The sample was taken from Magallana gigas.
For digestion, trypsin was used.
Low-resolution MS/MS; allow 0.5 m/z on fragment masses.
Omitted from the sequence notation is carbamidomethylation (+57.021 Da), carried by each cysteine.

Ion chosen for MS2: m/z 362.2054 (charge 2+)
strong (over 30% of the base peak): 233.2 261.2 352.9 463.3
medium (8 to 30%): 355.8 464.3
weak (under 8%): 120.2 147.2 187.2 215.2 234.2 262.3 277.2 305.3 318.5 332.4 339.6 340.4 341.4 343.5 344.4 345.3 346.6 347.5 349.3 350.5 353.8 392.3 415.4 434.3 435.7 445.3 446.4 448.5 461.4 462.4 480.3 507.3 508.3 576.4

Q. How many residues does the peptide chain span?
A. The peptide has 7 residues.

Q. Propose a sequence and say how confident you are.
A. FIASGTK (95%)

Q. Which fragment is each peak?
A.
- 147.2: y1
- 392.3: y4
- 463.3: y5
- 576.4: y6
- 261.2: b2
- 332.4: b3
- 445.3: y5-H2O
- 446.4: y5-NH3
- 233.2: a2
- 352.9: prec-H2O^2
- 464.3: y5 iso1